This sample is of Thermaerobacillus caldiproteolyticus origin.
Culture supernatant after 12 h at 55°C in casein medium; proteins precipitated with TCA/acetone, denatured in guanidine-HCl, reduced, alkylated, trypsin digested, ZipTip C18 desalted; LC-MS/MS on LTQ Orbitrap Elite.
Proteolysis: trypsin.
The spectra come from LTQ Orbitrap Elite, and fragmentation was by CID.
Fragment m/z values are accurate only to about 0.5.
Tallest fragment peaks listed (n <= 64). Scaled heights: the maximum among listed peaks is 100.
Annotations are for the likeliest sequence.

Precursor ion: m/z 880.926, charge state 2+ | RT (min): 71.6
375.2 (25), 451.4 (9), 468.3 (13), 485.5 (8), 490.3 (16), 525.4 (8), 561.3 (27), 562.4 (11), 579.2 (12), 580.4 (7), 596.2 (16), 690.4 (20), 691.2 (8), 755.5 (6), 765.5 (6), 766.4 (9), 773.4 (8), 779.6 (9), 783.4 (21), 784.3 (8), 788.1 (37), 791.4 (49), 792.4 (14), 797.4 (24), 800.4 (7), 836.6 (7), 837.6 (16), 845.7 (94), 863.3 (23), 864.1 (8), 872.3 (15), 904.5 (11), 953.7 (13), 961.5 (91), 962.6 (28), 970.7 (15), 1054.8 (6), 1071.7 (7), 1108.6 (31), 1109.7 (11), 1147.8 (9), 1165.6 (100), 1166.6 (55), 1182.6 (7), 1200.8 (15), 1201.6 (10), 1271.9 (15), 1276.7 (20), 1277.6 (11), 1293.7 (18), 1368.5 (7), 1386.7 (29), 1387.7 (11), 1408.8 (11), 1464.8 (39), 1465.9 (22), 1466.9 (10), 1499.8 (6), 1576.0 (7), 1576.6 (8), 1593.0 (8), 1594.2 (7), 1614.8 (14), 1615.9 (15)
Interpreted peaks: 375.2 [y3], 490.3 [y4], 561.3 [y5], 690.4 [y6], 791.4 [y7], 904.5 [y8], 961.5 [y9], 1108.6 [y10], 1165.6 [y11], 1293.7 [y12], 1464.8 [y14], 845.7 [y16++], 468.3 [b5], 596.2 [b6], 800.4 [b8], 1071.7 [b11], 1386.7 [b14], 1499.8 [b15], 1614.8 [b16], 773.4 [y7-H2O], 1276.7 [y12-NH3], 788.1 [y15-H2O++], 836.6 [y16-H2O++], 579.2 [b6-NH3], 783.4 [b8-NH3], 1182.6 [b12-H2O], 1368.5 [b14-H2O], 562.4 [y5 isotope], 691.2 [y6 isotope], 784.3 [b8-NH3 isotope], 792.4 [y7 isotope], 962.6 [y9 isotope], 1109.7 [y10 isotope], 1166.6 [y11 isotope], 1277.6 [y12-NH3 isotope], 1387.7 [b14 isotope], 1465.9 [y14 isotope], 1615.9 [b16 isotope]
Leading candidate: APQGNQGFGLTEADLDK
Reliability: 0.99
Modifications: none; Molecular formula: C75H117N21O28; Bonds covered: 14 of 16; Species: Thermaerobacillus caldiproteolyticus